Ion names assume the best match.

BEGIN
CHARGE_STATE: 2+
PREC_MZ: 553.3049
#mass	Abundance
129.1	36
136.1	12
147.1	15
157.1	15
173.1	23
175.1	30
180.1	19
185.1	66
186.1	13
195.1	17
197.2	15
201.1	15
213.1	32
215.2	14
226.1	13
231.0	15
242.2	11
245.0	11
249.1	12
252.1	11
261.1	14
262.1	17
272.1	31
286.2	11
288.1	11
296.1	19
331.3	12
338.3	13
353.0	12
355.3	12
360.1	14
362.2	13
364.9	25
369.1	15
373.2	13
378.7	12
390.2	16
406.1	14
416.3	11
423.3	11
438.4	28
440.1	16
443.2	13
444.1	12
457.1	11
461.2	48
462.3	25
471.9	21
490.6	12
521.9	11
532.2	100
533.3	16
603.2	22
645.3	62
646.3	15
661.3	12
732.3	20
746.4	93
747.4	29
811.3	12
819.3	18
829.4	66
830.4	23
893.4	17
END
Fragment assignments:
* 175.1 = y1 +R
* 262.1 = y2 +S
* 390.2 = y3 +Q
* 532.2 = y5 +AA
* 645.3 = y6 +L
* 746.4 = y7 +T
* 893.4 = y8 +M[Oxidation]
* 213.1 = b2 +VL
* 360.1 = b3 +M[Oxidation]
* 157.1 = y1-18
* 373.2 = y3-17
* 195.1 = b2-18
* 185.1 = a2
* 443.2 = b4-18 or y4-18
* 461.2 = y4 or b4
* 533.3 = y5 iso1
* 646.3 = y6 iso1
* 747.4 = y7 iso1
Match: VLM[Oxidation]TLAAQSR - high
Intensity explained: 44%; Protein: FAST kinase domain-containing protein 4 (Tbrg4, Q5M9G9); Species: Rattus norvegicus; Order taken from the database: V1-L2

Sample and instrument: Organism of origin: Rattus norvegicus. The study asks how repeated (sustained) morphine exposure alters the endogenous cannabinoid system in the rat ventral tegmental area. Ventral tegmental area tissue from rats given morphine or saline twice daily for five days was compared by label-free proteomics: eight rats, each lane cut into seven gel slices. Experimental condition: strain: Sprague Dawley; material: ventral tegmental area tissue; extract: RIPA lysate, SDS-PAGE in-gel trypsin digest. Data acquired on Orbitrap Fusion Lumos. The fragment scans are low resolution (about ±0.5 m/z).